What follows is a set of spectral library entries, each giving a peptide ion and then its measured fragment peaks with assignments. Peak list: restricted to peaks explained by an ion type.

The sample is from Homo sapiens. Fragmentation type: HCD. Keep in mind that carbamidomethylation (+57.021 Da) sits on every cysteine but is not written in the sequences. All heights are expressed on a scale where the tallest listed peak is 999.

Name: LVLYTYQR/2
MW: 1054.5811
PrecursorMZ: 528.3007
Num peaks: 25
136.076 142 imm Y
158.093 16 y1-NH3
175.120 121 y1
185.165 753 a2
213.160 457 b2
249.161 128 LY-CO internal
265.118 23 YT internal
277.156 47 LY internal
286.152 55 y2-NH3
292.128 17 YQ internal
303.179 29 y2
326.245 53 b3
360.193 16 LYT-H2O internal
378.204 27 LYT internal
413.218 36 y6-H2O++
449.218 26 y3-NH3
466.242 95 y3
550.265 26 y4-NH3
567.290 389 y4
712.343 53 y5-H2O
713.330 34 y5-NH3
730.354 548 y5
825.427 30 y6-H2O
843.438 999 y6
942.507 78 y7
Certainty: secure

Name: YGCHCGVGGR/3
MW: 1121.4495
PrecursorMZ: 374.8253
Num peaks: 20
110.072 459 imm H
112.088 64 imm R-NH3
129.102 360 GV-CO internal
133.043 99 imm C(cam)
136.076 999 imm Y
157.097 52 GV internal
158.092 82 y1-NH3
175.119 476 y1
193.097 46 a2
218.060 47 GC internal
232.140 57 y2
289.162 270 y3
298.096 99 CH internal
371.674 240 y7++
388.232 49 y4
445.253 254 y5
451.689 72 y8++
480.201 309 y9++
605.282 295 y6
742.346 127 y7
Certainty: secure

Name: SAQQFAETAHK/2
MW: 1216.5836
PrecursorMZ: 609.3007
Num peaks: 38
110.072 39 imm H
120.081 61 imm F
129.102 166 y1-H2O
130.087 44 y1-NH3
131.082 325 a2
141.067 22 b2-H2O
147.113 242 y1
159.077 436 b2
200.104 47 AQ internal
257.125 284 QQ internal
266.163 202 y2-H2O
269.127 32 b3-H2O
276.133 32 QF internal
284.172 314 y2
287.136 266 b3
355.211 181 y3
398.169 40 b4-NH3
415.194 242 b4
438.250 35 y4-H2O
456.257 363 y4
521.260 135 y9-H2O++
521.756 229 y9-NH3++
544.252 56 b5-H2O
545.241 70 b5-NH3
562.265 147 b5
567.294 46 y5-H2O
585.302 264 y5
600.791 44 parent-NH3++
638.328 132 y6-H2O
656.338 820 y6
785.398 52 y7-H2O
803.408 999 y7
913.460 153 y8-H2O
914.439 408 y8-NH3
931.469 481 y8
1042.504 59 y9-NH3
1043.496 62 a10
1071.492 46 b10
Certainty: secure

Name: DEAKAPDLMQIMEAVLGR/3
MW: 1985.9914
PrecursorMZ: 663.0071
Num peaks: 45
175.120 122 y1
200.140 41 AK internal
213.088 42 PD internal
214.156 46 QI-CO internal
215.115 42 y2-NH3
217.083 111 a2
217.138 75 LM-CO internal
232.141 236 y2
233.096 36 ME-CO internal
242.151 85 QI internal
245.078 158 b2
245.132 51 LM internal
260.108 105 MQ internal
261.090 95 ME internal
316.115 54 b3
326.173 62 PDL internal
328.200 93 y3-NH3
329.181 52 EAK internal
332.129 77 MEA internal
345.226 202 y3
420.710 43 b8++
444.211 46 b4
444.294 230 y4
457.213 38 PDLM internal
486.229 54 b9++
497.238 39 b5-H2O
499.779 68 y9-H2O++
515.248 123 b5
515.332 514 y5
550.260 100 b10++
585.272 57 PDLMQ internal
606.803 49 b11++
626.368 62 y6-H2O
644.375 639 y6
657.329 48 parent-NH3+++
775.416 999 y7
812.417 44 a8
822.398 55 b8-H2O
840.413 559 b8
888.501 440 y8
971.453 180 b9
999.536 96 y9-NH3
1016.561 176 y9
1099.513 244 b10
1212.600 45 b11
Certainty: secure

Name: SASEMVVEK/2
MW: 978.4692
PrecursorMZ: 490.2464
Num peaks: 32
129.104 121 y1-H2O
130.089 81 y1-NH3
131.084 999 a2
147.115 146 y1
159.079 466 b2
189.089 106 SE-CO internal
199.074 35 SE-H2O internal
201.126 29 VE-CO internal
203.124 39 MV-CO internal
217.085 198 SE internal
228.101 50 b3-H2O
229.121 32 VE internal
231.119 45 MV internal
246.112 40 b3
258.149 139 y2-H2O
276.160 190 y2
330.115 36 SEM-H2O internal
330.188 30 MVV internal
348.128 153 SEM internal
357.144 38 b4-H2O
360.163 17 EMV internal
375.229 247 y3
402.206 33 y7-H2O++
447.198 174 SEMV internal
459.236 16 EMVV internal
474.299 163 y4
481.242 16 parent-H2O++
605.341 356 y5
734.385 146 y6
803.407 51 y7-H2O
821.419 760 y7
892.454 41 y8
Certainty: secure

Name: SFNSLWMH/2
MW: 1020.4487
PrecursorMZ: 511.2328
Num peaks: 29
110.072 64 imm H
120.081 145 imm F
156.077 313 y1
159.092 64 imm W
174.088 14 NS-CO internal
202.083 35 NS internal
207.114 999 a2
235.109 141 b2
262.120 25 FN internal
269.108 36 y2-H2O
287.118 210 y2
297.157 21 NSL-H2O internal
300.172 21 LW internal
315.168 90 NSL internal
331.140 12 b3-H2O
349.151 19 b3
385.177 14 y6-H2O++
385.673 10 y6-NH3++
387.204 40 SLW internal
418.173 18 b4-H2O
436.184 12 b4
473.198 152 y3
501.248 81 NSLW internal
586.282 54 y4
655.307 10 y5-H2O
673.315 98 y5
769.348 32 y6-H2O
770.335 86 y6-NH3
787.358 196 y6
Certainty: secure